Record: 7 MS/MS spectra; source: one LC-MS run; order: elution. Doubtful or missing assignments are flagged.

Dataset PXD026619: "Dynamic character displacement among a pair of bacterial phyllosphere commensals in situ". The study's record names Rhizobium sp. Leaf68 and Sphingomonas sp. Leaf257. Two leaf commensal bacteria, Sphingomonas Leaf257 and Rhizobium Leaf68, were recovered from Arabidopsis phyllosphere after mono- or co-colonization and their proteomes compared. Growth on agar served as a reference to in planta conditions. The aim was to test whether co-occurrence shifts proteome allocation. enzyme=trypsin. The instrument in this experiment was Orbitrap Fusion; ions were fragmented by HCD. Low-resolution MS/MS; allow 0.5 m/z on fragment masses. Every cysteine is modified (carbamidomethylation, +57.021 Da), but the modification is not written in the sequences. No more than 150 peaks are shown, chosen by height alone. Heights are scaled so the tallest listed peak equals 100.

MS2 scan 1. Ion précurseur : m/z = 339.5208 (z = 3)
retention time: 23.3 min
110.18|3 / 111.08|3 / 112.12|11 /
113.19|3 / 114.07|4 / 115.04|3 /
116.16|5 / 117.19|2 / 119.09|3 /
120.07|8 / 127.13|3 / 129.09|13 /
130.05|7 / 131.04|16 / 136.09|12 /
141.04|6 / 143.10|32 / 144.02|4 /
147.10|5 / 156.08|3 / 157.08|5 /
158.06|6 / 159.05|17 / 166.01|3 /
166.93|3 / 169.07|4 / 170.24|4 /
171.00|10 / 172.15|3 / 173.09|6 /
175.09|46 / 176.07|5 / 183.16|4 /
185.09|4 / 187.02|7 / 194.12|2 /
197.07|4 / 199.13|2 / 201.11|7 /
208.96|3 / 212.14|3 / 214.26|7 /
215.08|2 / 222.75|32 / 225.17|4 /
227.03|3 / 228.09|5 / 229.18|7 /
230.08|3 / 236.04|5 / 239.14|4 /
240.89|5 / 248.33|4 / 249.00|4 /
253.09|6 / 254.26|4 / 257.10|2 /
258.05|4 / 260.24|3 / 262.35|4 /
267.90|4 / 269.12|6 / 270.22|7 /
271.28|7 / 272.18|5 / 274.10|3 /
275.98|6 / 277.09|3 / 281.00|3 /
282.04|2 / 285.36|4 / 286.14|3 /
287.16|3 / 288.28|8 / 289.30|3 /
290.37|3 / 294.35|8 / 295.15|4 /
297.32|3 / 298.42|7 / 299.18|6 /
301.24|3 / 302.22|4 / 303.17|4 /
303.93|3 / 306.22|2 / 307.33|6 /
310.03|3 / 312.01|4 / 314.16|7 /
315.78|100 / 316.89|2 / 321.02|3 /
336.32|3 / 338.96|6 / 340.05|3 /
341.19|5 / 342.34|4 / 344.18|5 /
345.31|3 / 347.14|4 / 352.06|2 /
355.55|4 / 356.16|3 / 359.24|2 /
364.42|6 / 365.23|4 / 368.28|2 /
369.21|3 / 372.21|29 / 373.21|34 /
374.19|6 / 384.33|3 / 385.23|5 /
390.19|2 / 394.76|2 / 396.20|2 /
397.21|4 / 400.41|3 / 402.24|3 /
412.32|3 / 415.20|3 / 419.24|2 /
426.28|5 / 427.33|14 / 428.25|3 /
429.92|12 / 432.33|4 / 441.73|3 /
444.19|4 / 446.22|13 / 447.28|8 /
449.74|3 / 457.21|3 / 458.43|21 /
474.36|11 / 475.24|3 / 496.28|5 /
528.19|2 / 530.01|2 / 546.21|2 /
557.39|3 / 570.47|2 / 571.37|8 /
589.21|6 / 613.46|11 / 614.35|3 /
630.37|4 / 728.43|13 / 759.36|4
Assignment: unidentified

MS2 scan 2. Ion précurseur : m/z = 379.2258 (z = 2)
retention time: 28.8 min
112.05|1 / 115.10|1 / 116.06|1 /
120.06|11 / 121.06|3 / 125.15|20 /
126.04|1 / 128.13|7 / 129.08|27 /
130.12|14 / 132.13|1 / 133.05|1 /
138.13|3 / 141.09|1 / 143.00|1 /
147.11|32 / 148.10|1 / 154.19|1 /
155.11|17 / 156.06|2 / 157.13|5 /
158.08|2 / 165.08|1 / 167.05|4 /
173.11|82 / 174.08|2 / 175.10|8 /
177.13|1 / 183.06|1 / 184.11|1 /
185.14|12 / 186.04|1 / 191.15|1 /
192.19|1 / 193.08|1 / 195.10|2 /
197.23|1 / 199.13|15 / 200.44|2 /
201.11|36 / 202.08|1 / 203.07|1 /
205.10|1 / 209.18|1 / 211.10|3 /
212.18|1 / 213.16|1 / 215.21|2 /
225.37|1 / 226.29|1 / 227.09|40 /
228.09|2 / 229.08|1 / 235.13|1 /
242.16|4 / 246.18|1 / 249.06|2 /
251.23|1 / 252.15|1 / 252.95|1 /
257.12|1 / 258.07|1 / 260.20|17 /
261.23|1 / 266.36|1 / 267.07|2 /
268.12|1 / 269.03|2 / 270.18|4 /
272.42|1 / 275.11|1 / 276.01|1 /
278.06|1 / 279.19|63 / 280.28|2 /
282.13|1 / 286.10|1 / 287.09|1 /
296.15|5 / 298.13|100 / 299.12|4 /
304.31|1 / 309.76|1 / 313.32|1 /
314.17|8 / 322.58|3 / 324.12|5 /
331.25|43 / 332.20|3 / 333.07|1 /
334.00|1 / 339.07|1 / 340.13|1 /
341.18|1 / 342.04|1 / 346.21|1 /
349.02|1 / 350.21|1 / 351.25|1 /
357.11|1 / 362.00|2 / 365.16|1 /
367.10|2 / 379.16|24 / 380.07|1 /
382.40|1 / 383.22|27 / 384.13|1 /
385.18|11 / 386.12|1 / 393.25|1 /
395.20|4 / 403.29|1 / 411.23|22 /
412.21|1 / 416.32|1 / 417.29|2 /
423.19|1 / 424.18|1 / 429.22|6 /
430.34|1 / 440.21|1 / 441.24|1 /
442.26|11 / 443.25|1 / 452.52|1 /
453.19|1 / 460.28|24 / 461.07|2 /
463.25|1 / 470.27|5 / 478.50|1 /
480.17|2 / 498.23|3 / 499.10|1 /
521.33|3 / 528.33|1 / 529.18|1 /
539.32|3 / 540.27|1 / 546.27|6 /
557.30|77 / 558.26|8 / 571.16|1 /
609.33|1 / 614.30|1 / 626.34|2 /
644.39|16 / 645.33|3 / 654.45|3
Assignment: LSPEALK, 95%
Annotated peaks: y(1)-H2O (129.08), y(1) (147.11), a(2) (173.11), b(2) (201.11), y(2)-H2O (242.16), y(2) (260.20), a(3) (270.18), y(5)++ (279.19), b(3) (298.13), y(3) (331.25), y(4)-H2O (442.26), y(4)-H2O isotope (443.25), y(4) (460.28), a(5) (470.27), b(5) (498.23), b(5) isotope (499.10), y(5)-H2O (539.32), y(5)-H2O isotope (540.27), y(5) (557.30), y(5) isotope (558.26), y(6)-H2O (626.34), y(6) (644.39), y(6) isotope (645.33)

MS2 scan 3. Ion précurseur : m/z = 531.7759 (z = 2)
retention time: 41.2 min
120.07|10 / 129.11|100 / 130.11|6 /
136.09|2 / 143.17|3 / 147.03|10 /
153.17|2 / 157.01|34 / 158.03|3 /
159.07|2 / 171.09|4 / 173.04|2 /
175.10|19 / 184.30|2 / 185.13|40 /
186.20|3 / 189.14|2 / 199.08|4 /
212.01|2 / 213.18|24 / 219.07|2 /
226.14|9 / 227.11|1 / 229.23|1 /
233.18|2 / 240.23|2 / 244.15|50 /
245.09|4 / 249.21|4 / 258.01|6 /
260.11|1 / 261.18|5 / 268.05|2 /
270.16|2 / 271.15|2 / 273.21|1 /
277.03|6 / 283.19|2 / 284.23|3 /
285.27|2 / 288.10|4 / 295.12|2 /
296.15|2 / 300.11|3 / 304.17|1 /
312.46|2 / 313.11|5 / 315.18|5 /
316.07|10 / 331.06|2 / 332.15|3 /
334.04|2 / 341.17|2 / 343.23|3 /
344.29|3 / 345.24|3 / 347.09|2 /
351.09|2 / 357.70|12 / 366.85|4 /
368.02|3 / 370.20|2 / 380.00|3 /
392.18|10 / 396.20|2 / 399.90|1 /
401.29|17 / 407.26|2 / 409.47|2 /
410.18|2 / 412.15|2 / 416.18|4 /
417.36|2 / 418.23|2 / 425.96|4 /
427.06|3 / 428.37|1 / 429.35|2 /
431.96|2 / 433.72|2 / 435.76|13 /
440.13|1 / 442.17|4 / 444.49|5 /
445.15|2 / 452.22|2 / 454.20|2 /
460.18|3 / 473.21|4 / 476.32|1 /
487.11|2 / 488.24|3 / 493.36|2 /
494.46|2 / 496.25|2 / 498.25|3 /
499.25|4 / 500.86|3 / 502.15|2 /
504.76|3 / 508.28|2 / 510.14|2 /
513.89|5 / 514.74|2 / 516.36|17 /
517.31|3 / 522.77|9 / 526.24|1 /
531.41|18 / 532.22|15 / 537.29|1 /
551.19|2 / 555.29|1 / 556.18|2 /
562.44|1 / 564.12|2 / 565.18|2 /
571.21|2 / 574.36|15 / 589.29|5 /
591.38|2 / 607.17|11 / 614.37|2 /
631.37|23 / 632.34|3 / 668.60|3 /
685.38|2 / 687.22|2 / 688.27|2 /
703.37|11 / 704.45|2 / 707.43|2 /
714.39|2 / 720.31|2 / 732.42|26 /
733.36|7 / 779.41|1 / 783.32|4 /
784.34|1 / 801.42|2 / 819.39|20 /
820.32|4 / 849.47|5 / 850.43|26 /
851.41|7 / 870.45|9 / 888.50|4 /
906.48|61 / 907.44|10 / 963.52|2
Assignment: VLFEGTGDPK, 98%
Annotated peaks: imm. F (120.07), y(1)-H2O (129.11), y(1) (147.03), a(2) (185.13), b(2) (213.18), y(2)-H2O (226.14), y(2) (244.15), y(4) (416.18), y(5)-H2O (499.25), precursor-H2O++ (522.77), y(6) (574.36), y(7)-H2O (685.38), y(7) (703.37), b(8)-H2O (801.42), b(8) (819.39), b(8) isotope (820.32), y(8) (850.43), y(8) isotope (851.41), a(9) (888.50)

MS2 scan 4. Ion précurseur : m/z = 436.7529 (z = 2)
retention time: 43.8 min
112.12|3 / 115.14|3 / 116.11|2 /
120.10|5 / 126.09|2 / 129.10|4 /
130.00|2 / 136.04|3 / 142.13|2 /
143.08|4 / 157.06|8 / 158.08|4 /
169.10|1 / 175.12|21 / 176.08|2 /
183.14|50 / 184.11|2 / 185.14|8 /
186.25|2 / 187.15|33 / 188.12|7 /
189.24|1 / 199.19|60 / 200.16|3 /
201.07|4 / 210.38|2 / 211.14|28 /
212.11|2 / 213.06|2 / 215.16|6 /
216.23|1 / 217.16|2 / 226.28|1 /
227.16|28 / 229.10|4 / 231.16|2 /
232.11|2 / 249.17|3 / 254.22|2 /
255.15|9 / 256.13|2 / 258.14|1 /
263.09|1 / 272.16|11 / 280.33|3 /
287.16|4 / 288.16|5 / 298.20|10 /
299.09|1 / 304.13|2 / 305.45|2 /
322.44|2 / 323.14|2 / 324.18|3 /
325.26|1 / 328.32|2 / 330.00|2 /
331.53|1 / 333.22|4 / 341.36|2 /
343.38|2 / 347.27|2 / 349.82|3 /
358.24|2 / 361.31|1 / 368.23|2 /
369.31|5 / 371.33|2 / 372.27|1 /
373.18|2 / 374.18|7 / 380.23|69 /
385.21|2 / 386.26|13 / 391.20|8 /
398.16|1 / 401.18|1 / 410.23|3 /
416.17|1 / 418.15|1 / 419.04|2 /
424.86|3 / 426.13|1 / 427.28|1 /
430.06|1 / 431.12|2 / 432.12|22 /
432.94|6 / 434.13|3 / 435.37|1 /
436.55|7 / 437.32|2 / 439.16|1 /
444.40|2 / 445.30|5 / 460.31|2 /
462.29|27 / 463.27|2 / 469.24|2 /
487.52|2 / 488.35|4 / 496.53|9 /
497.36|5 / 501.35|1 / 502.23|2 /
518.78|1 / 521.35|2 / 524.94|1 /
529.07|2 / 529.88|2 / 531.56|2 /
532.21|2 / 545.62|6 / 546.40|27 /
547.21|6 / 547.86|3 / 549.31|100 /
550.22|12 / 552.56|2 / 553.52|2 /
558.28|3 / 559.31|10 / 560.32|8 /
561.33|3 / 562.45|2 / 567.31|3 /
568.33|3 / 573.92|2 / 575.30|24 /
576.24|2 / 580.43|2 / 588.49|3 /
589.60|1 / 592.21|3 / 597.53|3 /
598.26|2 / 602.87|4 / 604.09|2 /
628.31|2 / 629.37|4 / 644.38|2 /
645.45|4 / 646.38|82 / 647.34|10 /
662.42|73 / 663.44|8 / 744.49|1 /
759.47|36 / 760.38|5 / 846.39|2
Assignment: LPLYNPR, 95%
Annotated peaks: imm. Y (136.04), y(1)-H2O (157.06), y(1) (175.12), a(2) (183.14), b(2) (211.14), y(2)-H2O (254.22), y(2)-NH3 (255.15), y(2) (272.16), b(3) (324.18), y(6)++ (380.23), y(3) (386.26), y(4) (549.31), y(4) isotope (550.22), y(5) (662.42), y(5) isotope (663.44), y(6) (759.47), y(6) isotope (760.38)

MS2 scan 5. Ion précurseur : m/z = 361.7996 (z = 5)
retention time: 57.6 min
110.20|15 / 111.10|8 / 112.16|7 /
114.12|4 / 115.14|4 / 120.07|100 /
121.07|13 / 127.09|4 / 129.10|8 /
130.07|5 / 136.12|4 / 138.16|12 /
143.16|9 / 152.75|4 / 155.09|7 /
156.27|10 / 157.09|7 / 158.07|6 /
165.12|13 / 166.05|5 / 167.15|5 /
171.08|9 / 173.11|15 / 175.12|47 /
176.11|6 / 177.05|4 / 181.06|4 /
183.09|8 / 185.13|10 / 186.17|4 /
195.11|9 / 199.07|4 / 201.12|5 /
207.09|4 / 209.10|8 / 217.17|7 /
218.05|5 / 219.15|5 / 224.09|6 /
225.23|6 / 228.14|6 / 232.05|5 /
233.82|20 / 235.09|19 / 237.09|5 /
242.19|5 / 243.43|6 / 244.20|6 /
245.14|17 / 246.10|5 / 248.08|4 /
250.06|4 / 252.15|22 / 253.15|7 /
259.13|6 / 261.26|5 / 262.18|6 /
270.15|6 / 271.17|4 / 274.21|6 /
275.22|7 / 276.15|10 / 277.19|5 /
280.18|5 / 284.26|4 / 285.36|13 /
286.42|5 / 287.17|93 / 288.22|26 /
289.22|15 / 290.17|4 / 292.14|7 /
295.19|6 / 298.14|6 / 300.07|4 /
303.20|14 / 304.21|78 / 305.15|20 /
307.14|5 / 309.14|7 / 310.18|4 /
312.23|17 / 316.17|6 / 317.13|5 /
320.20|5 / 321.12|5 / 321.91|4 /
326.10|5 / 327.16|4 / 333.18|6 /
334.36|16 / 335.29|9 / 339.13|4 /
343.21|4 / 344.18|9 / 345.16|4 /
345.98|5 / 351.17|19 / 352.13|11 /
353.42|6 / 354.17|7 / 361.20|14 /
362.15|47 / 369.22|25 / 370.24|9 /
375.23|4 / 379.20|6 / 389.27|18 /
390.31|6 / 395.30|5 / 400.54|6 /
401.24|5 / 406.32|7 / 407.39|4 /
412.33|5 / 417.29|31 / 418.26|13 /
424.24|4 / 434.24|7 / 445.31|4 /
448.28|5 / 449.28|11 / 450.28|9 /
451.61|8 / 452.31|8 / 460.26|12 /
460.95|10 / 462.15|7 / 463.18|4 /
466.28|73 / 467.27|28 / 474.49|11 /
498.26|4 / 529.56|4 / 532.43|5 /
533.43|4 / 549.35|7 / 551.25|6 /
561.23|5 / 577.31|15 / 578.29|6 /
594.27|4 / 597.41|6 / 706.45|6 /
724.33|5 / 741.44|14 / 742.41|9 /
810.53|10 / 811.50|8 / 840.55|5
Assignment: FRLPTVNHVFQPGHR, 95%
Annotated peaks: imm. H (110.20), imm. F (120.07), y(1) (175.12), y(3)++ (185.13), y(4)++ (233.82), a(2) (276.15), b(2)-NH3 (287.17), b(2) (304.21), y(2) (312.23), y(3)-H2O (351.17), y(3) (369.22), y(3) isotope (370.24), a(3) (389.27), b(3) (417.29), y(4)-NH3 (449.28), y(4) (466.28), y(4) isotope (467.27), y(5)-NH3 (577.31), y(5)-NH3 isotope (578.29), y(6) (741.44), b(7)-H2O (810.53), y(7) (840.55)

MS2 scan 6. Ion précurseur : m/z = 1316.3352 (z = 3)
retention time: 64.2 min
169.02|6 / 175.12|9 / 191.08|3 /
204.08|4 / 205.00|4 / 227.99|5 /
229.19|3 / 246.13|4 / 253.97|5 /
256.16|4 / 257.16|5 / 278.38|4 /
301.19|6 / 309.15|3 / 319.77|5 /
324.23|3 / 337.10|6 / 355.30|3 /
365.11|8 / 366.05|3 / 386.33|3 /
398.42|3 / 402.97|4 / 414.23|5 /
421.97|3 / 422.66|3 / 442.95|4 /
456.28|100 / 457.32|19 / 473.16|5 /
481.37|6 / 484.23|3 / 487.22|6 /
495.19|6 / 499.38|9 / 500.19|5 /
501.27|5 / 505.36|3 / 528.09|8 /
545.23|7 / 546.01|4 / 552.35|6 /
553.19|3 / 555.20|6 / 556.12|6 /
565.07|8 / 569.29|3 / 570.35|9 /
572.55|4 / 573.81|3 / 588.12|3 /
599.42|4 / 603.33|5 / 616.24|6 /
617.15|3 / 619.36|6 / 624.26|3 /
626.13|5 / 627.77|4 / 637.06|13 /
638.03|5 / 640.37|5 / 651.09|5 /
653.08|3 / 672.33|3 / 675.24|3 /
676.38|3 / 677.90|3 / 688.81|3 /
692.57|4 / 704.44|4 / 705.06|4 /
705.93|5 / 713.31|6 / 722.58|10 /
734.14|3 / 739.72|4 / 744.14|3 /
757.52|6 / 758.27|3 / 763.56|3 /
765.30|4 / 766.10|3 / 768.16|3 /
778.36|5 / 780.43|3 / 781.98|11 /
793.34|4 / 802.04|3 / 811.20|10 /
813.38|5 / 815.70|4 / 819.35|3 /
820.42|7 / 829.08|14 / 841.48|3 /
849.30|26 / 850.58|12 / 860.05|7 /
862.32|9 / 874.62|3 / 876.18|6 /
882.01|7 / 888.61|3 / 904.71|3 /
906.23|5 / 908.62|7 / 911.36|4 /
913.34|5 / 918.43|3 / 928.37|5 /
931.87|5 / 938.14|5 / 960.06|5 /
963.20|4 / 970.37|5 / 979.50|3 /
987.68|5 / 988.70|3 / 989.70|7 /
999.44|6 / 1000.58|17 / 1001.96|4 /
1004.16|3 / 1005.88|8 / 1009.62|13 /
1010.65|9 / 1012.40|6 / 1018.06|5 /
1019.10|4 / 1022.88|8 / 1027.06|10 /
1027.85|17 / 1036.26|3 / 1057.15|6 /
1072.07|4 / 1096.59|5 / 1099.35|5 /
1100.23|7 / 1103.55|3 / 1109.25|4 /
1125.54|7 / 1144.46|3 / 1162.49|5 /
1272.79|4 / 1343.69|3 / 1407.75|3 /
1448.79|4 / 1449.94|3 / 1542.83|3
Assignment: no confident match

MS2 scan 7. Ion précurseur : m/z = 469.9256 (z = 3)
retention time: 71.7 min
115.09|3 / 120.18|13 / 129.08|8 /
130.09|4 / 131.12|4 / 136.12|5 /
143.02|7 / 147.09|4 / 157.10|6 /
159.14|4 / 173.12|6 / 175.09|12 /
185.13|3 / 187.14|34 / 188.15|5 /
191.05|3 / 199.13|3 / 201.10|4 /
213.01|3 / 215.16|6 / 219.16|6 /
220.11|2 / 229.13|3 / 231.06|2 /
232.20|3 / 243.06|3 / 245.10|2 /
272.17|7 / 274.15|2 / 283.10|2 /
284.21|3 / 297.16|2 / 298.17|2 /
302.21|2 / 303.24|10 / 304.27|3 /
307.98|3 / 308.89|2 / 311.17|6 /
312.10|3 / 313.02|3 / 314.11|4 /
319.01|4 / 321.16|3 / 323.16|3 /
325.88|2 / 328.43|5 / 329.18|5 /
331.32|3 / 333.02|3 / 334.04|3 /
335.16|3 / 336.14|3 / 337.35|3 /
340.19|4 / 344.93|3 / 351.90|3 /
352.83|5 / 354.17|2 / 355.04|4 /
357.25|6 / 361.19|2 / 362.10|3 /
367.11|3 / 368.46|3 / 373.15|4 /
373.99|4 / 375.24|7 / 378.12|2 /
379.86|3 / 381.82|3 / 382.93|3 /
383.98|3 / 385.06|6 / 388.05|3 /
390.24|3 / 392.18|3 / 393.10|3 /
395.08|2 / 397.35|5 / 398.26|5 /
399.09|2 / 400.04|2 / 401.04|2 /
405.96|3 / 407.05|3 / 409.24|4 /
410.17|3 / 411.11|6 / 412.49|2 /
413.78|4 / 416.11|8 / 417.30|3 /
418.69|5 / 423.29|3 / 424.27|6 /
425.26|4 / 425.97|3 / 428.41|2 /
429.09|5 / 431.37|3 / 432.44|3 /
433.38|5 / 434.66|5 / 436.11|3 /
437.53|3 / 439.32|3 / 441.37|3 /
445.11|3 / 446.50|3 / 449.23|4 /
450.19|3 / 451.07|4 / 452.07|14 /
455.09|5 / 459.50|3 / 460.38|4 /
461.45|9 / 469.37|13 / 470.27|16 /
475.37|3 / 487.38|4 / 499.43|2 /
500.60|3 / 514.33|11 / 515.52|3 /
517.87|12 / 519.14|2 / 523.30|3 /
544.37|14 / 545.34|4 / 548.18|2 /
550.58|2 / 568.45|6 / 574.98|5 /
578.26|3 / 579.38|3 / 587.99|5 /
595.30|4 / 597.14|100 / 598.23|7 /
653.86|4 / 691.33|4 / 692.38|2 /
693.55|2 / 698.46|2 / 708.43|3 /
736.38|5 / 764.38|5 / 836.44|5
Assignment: not identified